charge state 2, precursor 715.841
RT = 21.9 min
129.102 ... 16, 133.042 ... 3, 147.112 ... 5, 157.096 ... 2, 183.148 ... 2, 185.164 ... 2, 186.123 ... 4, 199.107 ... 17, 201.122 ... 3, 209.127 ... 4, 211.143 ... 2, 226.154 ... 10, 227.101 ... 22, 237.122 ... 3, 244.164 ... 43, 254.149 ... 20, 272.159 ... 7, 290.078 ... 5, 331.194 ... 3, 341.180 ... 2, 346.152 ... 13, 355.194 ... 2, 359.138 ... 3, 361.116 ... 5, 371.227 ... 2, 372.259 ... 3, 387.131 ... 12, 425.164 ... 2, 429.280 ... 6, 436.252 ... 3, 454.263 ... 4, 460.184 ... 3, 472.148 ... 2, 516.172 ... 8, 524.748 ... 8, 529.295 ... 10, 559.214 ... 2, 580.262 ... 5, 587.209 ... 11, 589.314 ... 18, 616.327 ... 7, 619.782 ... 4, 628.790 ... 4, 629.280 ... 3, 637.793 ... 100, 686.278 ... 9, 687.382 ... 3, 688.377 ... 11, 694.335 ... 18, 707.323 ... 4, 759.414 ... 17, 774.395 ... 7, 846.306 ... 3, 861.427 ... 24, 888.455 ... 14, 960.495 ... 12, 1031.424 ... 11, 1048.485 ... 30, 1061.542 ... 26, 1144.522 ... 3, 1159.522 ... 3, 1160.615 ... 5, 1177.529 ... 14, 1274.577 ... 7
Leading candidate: [+43.0058]-LPEC[+57.0215]EAVC[+57.0215]GKPK
Assignment confidence: 0.80
Neutral mass: 1429.667 Da
Explained peaks: [(147.112, "y1"), (244.164, "y2"), (372.259, "y3"), (429.280, "y4"), (589.314, "y5"), (688.377, "y6"), (759.414, "y7"), (888.455, "y8"), (1048.485, "y9"), (524.748, "y9^2"), (1177.529, "y10"), (1274.577, "y11"), (637.793, "y11^2"), (157.096, "b1"), (254.149, "b2"), (1159.522, "y10-18"), (580.262, "y10-18^2"), (628.790, "y11-18^2"), (629.280, "y11-17^2"), (129.102, "a1"), (226.154, "a2"), (355.194, "a3"), (707.323, "parent-17^2"), (186.123, "internal GK"), (199.107, "internal PE-28"), (227.101, "internal PE"), (290.078, "internal EC[+57.0215]"), (346.152, "internal C[+57.0215]GK"), (361.116, "internal C[+57.0215]EA"), (387.131, "internal PEC[+57.0215]"), (460.184, "internal C[+57.0215]EAV"), (516.172, "internal PEC[+57.0215]E"), (587.209, "internal PEC[+57.0215]EA"), (686.278, "internal PEC[+57.0215]EAV"), (133.042, "imm(C(cam))")]

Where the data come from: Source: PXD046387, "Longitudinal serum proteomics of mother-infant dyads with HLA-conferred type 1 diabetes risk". The sample was taken from Homo sapiens. Recorded for this sample: material: serum; clinical group: HLA-conferred type 1 diabetes risk; time: time of delivery. Proteins were digested with trypsin. Spectra were acquired by HCD fragmentation; the instrument was Q Exactive HF.